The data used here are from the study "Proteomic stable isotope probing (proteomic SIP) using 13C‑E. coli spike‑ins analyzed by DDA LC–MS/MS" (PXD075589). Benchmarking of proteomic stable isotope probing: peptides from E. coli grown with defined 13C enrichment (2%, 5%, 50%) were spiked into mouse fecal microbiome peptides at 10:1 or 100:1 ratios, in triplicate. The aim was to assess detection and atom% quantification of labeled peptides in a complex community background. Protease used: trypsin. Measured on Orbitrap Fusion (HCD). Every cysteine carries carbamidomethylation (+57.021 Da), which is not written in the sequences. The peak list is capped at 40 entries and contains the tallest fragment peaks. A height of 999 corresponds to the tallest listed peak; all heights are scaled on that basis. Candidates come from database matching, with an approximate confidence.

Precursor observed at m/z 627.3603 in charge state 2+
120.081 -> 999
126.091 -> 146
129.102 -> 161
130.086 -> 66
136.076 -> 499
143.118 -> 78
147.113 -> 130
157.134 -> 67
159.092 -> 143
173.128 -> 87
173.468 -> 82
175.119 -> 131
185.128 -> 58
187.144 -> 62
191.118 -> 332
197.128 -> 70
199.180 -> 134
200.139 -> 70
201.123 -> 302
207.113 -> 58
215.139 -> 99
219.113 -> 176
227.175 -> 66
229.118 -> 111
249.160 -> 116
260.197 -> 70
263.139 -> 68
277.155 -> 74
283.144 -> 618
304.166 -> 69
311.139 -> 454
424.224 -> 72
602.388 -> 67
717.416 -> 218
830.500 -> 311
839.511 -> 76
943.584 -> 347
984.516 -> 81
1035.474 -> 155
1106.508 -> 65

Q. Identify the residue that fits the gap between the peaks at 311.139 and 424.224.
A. Subtraction gives 113.085, which matches the residue mass of leucine or isoleucine (L/I) (113.084).

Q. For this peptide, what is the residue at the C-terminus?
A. It is lysine (K).

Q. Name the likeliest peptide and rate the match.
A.
1. FYIIDAVTLAK - high

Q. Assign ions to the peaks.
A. 120.08 immonium F, 283.14 a2, 136.08 immonium Y, 311.14 b2, 943.58 y9, 830.50 y8, 201.12 y2-17, 717.42 y7, 129.10 y1-18, 199.18 internal-II-28, 147.11 y1, 249.16 internal-YI-28, 229.12 internal-ID, 215.14 internal-TL, 277.16 internal-YI, 424.22 b3, 197.13 internal-TL-18, 200.14 y2-18, 602.39 y6, 157.13 internal-LA-28, 130.09 y1-17, 227.18 internal-II, 187.14 internal-TL-28, 185.13 internal-LA